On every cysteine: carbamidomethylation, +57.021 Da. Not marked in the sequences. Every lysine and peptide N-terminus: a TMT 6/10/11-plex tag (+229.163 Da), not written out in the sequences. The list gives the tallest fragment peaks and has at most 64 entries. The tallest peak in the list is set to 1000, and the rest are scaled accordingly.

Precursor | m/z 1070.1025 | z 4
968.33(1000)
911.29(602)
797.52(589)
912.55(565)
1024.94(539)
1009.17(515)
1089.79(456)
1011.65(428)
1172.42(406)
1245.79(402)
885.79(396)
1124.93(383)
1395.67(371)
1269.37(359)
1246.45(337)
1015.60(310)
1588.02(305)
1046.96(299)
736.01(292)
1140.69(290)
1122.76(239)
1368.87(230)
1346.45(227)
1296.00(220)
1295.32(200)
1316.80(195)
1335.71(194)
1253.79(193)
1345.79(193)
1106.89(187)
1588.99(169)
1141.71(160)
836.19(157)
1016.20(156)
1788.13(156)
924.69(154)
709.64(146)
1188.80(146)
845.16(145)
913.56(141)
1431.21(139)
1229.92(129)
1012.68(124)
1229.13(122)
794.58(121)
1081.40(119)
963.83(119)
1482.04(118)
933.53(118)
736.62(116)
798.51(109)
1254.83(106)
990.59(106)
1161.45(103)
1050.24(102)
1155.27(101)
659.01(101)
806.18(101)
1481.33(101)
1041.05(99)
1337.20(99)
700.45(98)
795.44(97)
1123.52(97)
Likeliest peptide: GSLGGFGGAGVGGITAVTVNQSLLNPLKLEVDPNIQAVR
How sure: firm
Close rivals: n/a
Elemental formula: C184[13C]8H320N50[15N]2O57
Monoisotopic mass: 4276.3949 Da
Error: -3.3 ppm
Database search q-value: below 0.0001
Protein match: Keratin, type II cytoskeletal 8 (Krt8, Q10758)
Protein positions: 50-88
Taxon: Rattus norvegicus
Fragment matches: {"y6": 700.45, "y7": 797.52, "y8": 912.55, "y9": 1011.65, "y10": 1140.69, "y11": 1253.79, "y12++": 806.18, "y14++": 911.29, "y15++": 968.33, "y17++": 1081.40, "y18++": 1124.93, "y19++": 1188.80, "y21++": 1295.32, "y22++": 1345.79, "y23++": 1395.67, "y24++": 1431.21, "y25++": 1481.33, "b9": 933.53, "b10": 990.59, "b11": 1089.79, "b14": 1316.80, "b15++": 709.64, "b17": 1588.02, "b18++": 845.16, "b19": 1788.13, "b21++": 1015.60, "b24++": 1172.42, "b25++": 1229.13, "b19-H2O++": 885.79, "b22-H2O++": 1050.24, "b23-H2O++": 1106.89, "y20++ or y35+++": 1245.79, "y7 iso1": 798.51, "y8 iso1": 913.56, "y9 iso1": 1012.68, "y10 iso1": 1141.71, "y11 iso1": 1254.83, "b17 iso1": 1588.99}

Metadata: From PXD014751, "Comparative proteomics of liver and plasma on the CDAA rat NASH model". organism=Rattus norvegicus. Sample details: strain: Han Wistar (RjHan:WI); time: 12 weeks on diet; diet: CDAA and CSAA animals mixed in one TMT plex. Peptides were produced with trypsin as the protease. The measurements used Orbitrap Fusion Lumos as the mass spectrometer and CID for fragmentation. Fragments were measured at unit resolution, so match them within 0.5 m/z.